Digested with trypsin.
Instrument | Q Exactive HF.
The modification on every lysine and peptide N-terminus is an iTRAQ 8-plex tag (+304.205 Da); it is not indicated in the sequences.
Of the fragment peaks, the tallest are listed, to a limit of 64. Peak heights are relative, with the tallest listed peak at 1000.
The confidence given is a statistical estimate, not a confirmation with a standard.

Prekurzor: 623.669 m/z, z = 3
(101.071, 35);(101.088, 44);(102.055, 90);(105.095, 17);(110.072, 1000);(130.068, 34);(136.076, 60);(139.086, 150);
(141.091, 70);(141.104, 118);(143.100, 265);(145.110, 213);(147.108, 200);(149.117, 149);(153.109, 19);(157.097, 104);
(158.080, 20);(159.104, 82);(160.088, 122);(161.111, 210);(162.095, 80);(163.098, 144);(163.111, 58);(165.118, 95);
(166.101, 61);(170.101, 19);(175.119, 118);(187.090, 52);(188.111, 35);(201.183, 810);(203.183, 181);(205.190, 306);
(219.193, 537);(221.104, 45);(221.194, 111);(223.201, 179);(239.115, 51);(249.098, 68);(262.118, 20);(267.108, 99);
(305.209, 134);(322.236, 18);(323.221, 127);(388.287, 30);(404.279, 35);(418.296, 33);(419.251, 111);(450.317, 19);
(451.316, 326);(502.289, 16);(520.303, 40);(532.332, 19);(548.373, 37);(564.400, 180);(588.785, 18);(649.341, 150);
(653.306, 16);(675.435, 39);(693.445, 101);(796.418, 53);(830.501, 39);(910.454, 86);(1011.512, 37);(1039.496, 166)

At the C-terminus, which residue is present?
K (lysine).

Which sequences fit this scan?
- NTEFNEHELK | 99%

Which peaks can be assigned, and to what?
102.055  imm(E)
110.072  imm(H)
305.209  whole tag
419.251  b1
451.316  y1
502.289  b2-H2O
520.303  b2
564.400  y2
588.785  b7 2+
649.341  b3
653.306  b8 2+
675.435  y3-H2O
693.445  y3
796.418  b4
830.501  y4
910.454  b5
1039.496  b6

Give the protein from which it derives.
Visinin-like protein 1 (A0A3Q1GUI0), residues 32 to 41; number of other genes with the same peptide: 3.

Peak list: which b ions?
b1, b2, b3, b4, b5, b6, b7 and b8.